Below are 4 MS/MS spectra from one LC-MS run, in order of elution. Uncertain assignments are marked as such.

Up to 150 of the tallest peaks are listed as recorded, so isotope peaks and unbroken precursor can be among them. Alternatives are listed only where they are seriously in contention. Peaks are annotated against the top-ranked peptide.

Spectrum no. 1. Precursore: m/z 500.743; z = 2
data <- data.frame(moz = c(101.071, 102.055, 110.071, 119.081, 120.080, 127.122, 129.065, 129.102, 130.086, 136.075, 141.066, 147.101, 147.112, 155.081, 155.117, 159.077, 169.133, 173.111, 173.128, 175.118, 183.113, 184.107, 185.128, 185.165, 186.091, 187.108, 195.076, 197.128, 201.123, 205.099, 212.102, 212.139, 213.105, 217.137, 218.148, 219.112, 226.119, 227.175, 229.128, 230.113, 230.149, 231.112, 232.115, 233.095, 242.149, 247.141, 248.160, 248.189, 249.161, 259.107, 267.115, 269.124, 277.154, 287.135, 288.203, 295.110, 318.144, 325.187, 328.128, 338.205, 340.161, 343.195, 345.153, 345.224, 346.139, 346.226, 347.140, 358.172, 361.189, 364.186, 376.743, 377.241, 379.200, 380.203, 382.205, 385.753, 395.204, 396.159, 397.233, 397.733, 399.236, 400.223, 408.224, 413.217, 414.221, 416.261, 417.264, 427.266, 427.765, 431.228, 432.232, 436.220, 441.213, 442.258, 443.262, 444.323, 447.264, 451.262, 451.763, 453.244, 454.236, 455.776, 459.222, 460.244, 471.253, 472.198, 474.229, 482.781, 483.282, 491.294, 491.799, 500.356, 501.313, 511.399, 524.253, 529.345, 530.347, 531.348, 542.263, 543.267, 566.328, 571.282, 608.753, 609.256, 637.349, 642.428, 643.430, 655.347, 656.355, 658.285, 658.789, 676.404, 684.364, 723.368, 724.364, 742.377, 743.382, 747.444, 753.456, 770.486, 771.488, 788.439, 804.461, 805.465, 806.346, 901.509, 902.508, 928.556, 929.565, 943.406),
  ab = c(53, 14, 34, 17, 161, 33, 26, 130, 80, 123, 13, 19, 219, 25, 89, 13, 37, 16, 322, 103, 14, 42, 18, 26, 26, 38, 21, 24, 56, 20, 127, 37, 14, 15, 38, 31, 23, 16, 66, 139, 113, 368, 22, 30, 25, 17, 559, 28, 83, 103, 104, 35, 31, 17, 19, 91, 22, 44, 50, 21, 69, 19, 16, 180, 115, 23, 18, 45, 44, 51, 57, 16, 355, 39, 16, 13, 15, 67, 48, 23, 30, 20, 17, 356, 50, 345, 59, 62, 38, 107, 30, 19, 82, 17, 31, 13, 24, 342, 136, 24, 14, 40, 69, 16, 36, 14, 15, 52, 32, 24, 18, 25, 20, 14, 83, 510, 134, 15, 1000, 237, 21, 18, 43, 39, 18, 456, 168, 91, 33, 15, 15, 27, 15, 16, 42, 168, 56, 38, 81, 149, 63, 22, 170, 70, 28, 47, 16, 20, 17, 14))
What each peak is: y(1) +K 147.11, y(2) +T 248.16, y(3) +M 379.20, y(4) +Y 542.26, y(5) +I 655.35, y(6) +S 742.38, b(2) +(pyro)-EF 259.11, b(3) +S 346.14, b(4) +I 459.22, y(1)-H2O 129.10, y(1)-NH3 130.09, y(2)-H2O 230.15, y(3)-H2O 361.19, y(4)-H2O 524.25, y(6)-H2O 724.36, y(7)-H2O^2+ 436.22, b(3)-H2O 328.13, b(4)-H2O 441.21, a(2) 231.11, a(3) 318.14, a(4) 431.23, internal-SI-CO 173.13, internal-SI-H2O 183.11, internal-SI 201.12, internal-MT-CO 205.10, internal-MT 233.10, internal-IY-CO 249.16, internal-YM-CO 267.12, internal-IY 277.15, internal-YM 295.11, internal-SIY 364.19, internal-YMT 396.16, Imm-E 102.06, Imm-F 120.08, Imm-Y 136.08, a(2) isotope 232.12, b(3) isotope 347.14, y(3) isotope 380.20, a(4) isotope 432.23, y(4) isotope 543.27, y(5) isotope 656.36, y(6) isotope 743.38
Top candidate: (pyro)-EFSIYMTK - medium

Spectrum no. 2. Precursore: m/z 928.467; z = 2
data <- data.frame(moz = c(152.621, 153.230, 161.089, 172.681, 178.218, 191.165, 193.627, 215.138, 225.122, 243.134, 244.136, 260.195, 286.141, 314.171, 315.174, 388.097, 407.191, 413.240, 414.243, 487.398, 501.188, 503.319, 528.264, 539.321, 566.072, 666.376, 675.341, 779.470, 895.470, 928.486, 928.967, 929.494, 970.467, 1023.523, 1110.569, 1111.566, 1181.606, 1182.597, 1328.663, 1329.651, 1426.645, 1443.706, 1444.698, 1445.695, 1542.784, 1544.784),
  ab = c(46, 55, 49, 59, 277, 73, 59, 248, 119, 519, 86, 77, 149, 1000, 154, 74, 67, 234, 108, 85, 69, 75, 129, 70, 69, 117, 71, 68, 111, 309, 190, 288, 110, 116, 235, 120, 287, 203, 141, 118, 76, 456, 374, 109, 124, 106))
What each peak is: y(2) +IK 260.20, y(4) +DK 503.32, y(5) +Y 666.38, y(6) +I 779.47, y(8) +ED 1023.52, y(9) +S 1110.57, y(10) +A 1181.61, y(11) +F 1328.66, y(12) +D 1443.71, y(13) +V 1542.78, b(2) +(fo)-TI 243.13, b(3) +A 314.17, b(4) +V 413.24, b(5) +D 528.26, b(6) +F 675.34, b(2)-H2O 225.12, a(2) 215.14, internal-AVD 286.14, internal-YDK 407.19, b(2) isotope 244.14, b(3) isotope 315.17, b(4) isotope 414.24, y(9) isotope 1111.57, y(12) isotope 1444.70, y(12) 2nd isotope 1445.70
Top candidate: (fo)-TIAVDFASEDIYDKIK - medium; else T(fo)IAVDFASEDIYDKIK - very low
The peaks do not settle the modification site.
Protein match: Very-long-chain 3-oxoacyl-CoA reductase (HSD17B12, Q53GQ0) | Protein positions: 104-119 | Organism: Homo sapiens

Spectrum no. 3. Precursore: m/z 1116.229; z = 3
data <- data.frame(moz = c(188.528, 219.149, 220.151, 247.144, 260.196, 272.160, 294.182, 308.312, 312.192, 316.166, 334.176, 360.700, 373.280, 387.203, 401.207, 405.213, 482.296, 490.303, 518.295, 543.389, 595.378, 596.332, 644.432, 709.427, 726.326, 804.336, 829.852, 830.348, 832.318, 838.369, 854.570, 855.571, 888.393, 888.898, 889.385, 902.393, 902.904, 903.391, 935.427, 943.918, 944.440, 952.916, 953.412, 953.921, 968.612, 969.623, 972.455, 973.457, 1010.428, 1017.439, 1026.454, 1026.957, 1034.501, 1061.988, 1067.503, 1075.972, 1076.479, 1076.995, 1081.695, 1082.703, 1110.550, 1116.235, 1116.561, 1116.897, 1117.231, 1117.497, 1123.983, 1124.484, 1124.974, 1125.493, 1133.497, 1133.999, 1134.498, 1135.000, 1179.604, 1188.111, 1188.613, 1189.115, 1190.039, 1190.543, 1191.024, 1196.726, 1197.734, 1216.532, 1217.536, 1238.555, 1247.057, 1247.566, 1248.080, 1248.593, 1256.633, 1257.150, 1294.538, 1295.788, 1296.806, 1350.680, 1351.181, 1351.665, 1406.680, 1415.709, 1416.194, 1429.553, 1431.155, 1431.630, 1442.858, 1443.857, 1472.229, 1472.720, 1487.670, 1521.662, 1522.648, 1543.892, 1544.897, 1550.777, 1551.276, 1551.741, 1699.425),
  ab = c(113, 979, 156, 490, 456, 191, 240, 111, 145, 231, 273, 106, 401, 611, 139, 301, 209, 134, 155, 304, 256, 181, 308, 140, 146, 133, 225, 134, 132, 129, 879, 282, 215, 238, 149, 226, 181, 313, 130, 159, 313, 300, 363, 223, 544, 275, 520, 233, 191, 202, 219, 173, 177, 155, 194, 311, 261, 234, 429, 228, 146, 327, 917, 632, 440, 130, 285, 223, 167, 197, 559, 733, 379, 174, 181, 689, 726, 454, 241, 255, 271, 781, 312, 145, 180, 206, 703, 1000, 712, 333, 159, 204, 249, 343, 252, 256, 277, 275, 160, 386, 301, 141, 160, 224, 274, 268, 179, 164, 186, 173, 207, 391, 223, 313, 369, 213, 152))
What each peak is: y(2) +LK 260.20, y(3) +I 373.28, y(5) +GI 543.39, y(6) +T 644.43, y(8) +PL 854.57, y(9) +N 968.61, y(10) +I 1081.70, y(11) +D 1196.73, y(12) +V 1295.79, y(13) +F 1442.86, y(14) +T 1543.89, y(21)^2+ 1188.11, y(22)^2+ +H 1256.63, y(24)^2+ +GM 1350.68, y(28)^2+ 1550.78, b(2) +FV 247.14, b(3) +S 334.18, b(4) +A 405.21, b(5) +I 518.30, b(9) 972.46, b(16)^2+ 902.39, b(17)^2+ +T 952.92, b(18)^2+ +F 1026.45, b(19)^2+ +V 1075.97, b(20)^2+ +D 1133.50, b(21)^2+ +I 1190.04, b(22)^2+ +N 1247.06, b(26)^2+ 1431.16, y(21)-NH3^2+ 1179.60, y(25)-NH3^2+ 1406.68, b(3)-H2O 316.17, b(4)-H2O 387.20, b(17)-H2O^2+ 943.92, b(18)-H2O^2+ 1017.44, b(22)-NH3^2+ 1238.56, a(2) 219.15, a(5) 490.30, precursor-NH3^3+ 1110.55, precursor^3+ 1116.24, internal-SAI 272.16, internal-PLT-H2O 294.18, internal-PLT 312.19, internal-PLTGI 482.30, internal-PLTGII 595.38, a(2) isotope 220.15, y(8) isotope 855.57, b(17)^2+ isotope 953.41, b(17)^2+ 2nd isotope 953.92, y(9) isotope 969.62, b(9) isotope 973.46, b(18)^2+ isotope 1026.96, b(19)^2+ isotope 1076.48, y(10) isotope 1082.70, precursor^3+ isotope 1116.56, precursor^3+ 2nd isotope 1116.90, precursor^3+ 3rd isotope 1117.23, b(20)^2+ isotope 1134.00, b(20)^2+ 2nd isotope 1134.50, b(20)^2+ 3rd isotope 1135.00, y(21)^2+ isotope 1188.61, y(21)^2+ 2nd isotope 1189.12, b(21)^2+ isotope 1190.54, y(11) isotope 1197.73, b(22)^2+ isotope 1247.57, y(24)^2+ isotope 1351.18, y(13) isotope 1443.86, y(14) isotope 1544.90, y(28)^2+ isotope 1551.28
Top candidate: FVSAIEGMHPNQED(-h2o)HETFVDINPLTGIILK - medium; else FVSAIEGMHPNQE(-h2o)DHETFVDINPLTGIILK - very low; else FVSAIEGMHPNQEDHE(-h2o)TFVDINPLTGIILK - very low
The peaks do not settle the modification site.
Protein match: Lysosome membrane protein 2 (SCARB2, Q14108) | Protein positions: 349-378 | Organism: Homo sapiens

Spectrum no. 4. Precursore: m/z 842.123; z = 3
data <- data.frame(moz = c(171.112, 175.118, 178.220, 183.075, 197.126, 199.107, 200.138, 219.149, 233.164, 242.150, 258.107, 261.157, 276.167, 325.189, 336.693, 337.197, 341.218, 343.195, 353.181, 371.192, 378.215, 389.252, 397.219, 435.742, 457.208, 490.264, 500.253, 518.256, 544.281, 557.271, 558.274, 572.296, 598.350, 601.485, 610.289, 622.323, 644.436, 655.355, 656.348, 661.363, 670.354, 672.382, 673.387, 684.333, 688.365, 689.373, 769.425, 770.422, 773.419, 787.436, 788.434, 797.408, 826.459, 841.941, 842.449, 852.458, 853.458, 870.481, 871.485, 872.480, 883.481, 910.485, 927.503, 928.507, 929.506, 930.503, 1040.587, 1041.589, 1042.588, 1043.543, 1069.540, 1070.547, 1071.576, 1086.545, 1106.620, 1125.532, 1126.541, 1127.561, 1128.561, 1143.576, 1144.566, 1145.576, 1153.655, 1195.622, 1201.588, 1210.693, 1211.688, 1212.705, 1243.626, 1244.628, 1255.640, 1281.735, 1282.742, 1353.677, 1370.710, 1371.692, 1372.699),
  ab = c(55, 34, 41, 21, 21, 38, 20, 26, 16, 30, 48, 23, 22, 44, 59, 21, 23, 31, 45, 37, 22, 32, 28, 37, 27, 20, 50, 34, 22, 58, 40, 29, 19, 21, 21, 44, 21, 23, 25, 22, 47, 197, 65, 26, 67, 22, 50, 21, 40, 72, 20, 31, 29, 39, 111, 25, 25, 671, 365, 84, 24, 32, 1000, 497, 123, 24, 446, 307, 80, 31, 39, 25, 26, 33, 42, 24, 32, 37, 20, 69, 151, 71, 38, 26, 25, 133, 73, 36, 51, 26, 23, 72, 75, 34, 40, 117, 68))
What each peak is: y(1) +R 175.12, y(2) +T 276.17, y(3) +L 389.25, y(5) +PW 672.38, y(5)^2+ 336.69, y(6) +T 773.42, y(7) +P 870.48, y(7)^2+ 435.74, y(8) +G 927.50, y(9) +I 1040.59, y(10) +I 1153.66, y(11) +G 1210.69, y(12) +A 1281.74, b(3) +EAG 258.11, b(4) +L 371.19, b(5) +F 518.26, b(7) +GL 688.37, b(8) +V 787.44, b(12) 1144.57, b(13) +V 1243.63, b(15) +AG 1371.69, y(5)-NH3 655.36, y(6)-H2O^2+ 378.22, y(7)-H2O 852.46, y(7)-NH3 853.46, y(8)-NH3 910.49, b(2)-H2O 183.08, b(4)-H2O 353.18, b(5)-H2O 500.25, b(6)-H2O 557.27, b(7)-H2O 670.35, b(8)-H2O 769.43, b(11)-H2O 1069.54, b(12)-H2O 1126.54, b(15)-H2O 1353.68, a(4) 343.20, a(5) 490.26, internal-GL 171.11, internal-PT 199.11, internal-LF-CO 233.16, internal-AGL 242.15, internal-LF 261.16, internal-VAGI 341.22, internal-PWL 397.22, y(5)^2+ isotope 337.20, b(6)-H2O isotope 558.27, y(5) isotope 673.39, b(7) isotope 689.37, b(8)-H2O isotope 770.42, b(8) isotope 788.43, y(7) isotope 871.49, y(8) isotope 928.51, y(8) 2nd isotope 929.51, y(8) 3rd isotope 930.50, y(9) isotope 1041.59, y(9) 2nd isotope 1042.59, b(11)-H2O isotope 1070.55, b(12) isotope 1145.58, y(11) isotope 1211.69, b(13) isotope 1244.63, y(12) isotope 1282.74, b(15) isotope 1372.70
Top candidate: EAGLFGLVNN(deam)AGVAGIIGPTPWLTR - low; else EAGLFGLVN(deam)NAGVAGIIGPTPWLTR - very low
The peaks do not settle the modification site.
Protein match: Retinol dehydrogenase 5 (RDH5, Q92781) | Protein positions: 102-126 | Organism: Homo sapiens

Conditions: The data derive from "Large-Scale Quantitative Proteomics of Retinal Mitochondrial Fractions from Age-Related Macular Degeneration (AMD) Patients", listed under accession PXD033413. Origin (species): Homo sapiens. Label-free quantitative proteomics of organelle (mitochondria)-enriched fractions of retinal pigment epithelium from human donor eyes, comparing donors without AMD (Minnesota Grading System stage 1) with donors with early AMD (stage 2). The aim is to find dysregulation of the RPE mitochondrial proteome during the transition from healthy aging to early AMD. Recorded for this sample: material: retinal pigment epithelium, organelle-enriched fraction; clinical group: no AMD (Minnesota Grading System stage 1). The proteins had been digested by trypsin. Measured on Orbitrap Fusion Lumos.